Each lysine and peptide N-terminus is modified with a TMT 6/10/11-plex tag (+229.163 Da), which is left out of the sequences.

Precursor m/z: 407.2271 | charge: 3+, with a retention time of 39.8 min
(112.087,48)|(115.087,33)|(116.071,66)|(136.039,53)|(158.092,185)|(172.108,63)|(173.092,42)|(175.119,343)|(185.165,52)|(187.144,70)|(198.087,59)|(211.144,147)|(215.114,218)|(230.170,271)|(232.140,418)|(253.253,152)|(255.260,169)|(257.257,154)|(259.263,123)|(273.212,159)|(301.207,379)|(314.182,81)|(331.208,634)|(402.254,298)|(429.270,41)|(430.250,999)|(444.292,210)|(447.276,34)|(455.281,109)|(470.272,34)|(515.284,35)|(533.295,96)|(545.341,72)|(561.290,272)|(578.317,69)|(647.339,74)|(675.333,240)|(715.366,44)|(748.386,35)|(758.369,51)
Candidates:
1) AEMNTLVGR - very strong
Mods: only the fixed ones; Monoisotopic mass: 1218.6593 Da; Explained intensity: 76%; Protein match: Cupin type-1 domain-containing protein (KIW84_032049, A0A9D4XTC5); Position in protein: 508-516; Neutral mass: 1218.659 Da; Order not fixed by the main ion series: none
Marked peaks: 175.119 = y1 +R | 232.140 = y2 +G | 331.208 = y3 +V | 444.292 = y4 +L | 545.341 = y5 +T | 301.207 = b1 +A | 430.250 = b2 +E | 561.290 = b3 +M | 675.333 = b4 +N | 158.092 = y1-NH3 | 215.114 = y2-NH3 | 314.182 = y3-NH3 | 758.369 = b5-H2O | 273.212 = a1 | 402.254 = a2 | 533.295 = a3 | 647.339 = a4 | 112.087 = Imm-R-NH3 | 230.170 = cleaved tag

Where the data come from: The sample originates from Lathyrus oleraceus subsp. oleraceus. Cleavage enzyme: trypsin. Acquisition was done on Q Exactive.